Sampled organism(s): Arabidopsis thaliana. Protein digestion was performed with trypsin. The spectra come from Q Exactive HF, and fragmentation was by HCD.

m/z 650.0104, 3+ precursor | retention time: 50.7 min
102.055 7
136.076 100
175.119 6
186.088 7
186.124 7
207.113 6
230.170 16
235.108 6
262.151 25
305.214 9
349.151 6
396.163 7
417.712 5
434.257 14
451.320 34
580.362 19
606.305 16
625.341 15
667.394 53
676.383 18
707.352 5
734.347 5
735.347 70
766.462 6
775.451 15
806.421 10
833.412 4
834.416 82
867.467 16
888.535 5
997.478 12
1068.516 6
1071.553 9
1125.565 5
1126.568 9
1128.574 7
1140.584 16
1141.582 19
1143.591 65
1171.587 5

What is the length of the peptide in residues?
Number of residues: 12.

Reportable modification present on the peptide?
Yes. What should be reported: a TMTpro tag on the N-terminus and a TMTpro tag on K12.

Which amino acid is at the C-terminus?
Lysine, K.

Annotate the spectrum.
451.320  y1+ +K[TMTpro]
580.362  y2+ +E
667.394  y3+ +S
766.462  y4+ +V
434.257  b1+ +[TMTpro]-E
606.305  b3+ +GD
735.347  b4+ +E
834.416  b5+ +V
997.478  b6+ +Y
1068.516  b7+ +A
707.352  a4+
806.421  a5+
186.088  int(AN)
207.113  int(YA-CO)
235.108  int(YA)
349.151  int(YAN)
102.055  Imm-E
136.076  Imm-Y
305.214  whole tag

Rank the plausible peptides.
[TMTpro]-EGDEVYANVSEK[TMTpro]
Confidence: 99%

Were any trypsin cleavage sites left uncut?
Missed sites: 0.

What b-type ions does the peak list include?
b1, b3, b4, b5, b6 and b7.